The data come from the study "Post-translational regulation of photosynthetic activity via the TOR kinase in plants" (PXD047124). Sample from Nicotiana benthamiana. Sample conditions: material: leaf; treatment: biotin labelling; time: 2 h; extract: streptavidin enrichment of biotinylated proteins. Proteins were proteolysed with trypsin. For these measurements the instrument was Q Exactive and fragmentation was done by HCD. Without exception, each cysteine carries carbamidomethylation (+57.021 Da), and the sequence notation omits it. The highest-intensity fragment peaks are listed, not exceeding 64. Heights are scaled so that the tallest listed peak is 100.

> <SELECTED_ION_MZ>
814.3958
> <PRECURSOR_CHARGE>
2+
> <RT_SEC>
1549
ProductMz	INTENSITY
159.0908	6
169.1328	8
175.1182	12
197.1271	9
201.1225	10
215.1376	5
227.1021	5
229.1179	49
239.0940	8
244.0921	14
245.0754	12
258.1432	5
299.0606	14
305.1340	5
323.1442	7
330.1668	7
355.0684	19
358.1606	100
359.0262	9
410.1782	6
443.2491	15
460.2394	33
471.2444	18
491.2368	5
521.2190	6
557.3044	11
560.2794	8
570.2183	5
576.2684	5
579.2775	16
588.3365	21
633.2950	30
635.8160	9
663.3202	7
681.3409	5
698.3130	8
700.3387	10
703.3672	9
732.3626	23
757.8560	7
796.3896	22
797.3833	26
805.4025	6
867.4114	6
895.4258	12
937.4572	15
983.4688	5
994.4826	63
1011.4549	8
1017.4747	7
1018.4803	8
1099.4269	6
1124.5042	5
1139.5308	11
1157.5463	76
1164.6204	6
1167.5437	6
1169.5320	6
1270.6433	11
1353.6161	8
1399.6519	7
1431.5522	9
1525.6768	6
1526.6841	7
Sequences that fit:
1. LDEIYGSFDKPSEK (99%)
Modifications: none
Monoisotopic mass: 1626.7777 Da
Precursor mass error: -0.4 ppm
Bonds covered: 10 of 13
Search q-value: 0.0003
Order not shown by the fragments: S7-F8, S12-K14
Ions assigned: 460.24 is y4 | 588.34 is y5 | 703.37 is y6 | 937.46 is y8 | 994.48 is y9 | 1157.55 is y10 | 579.28 is y10^2+ | 1270.64 is y11 | 635.82 is y11^2+ | 1399.65 is y12 | 700.34 is y12^2+ | 757.86 is y13^2+ | 229.12 is b2 | 358.16 is b3 | 471.24 is b4 | 633.30 is b11^2+ | 258.14 is y2-H2O | 1139.53 is y10-H2O | 576.27 is b10-NH3^2+ | 201.12 is a2 | 330.17 is a3 | 443.25 is a4 | 805.40 is p-H2O^2+ | 245.08 is internal DE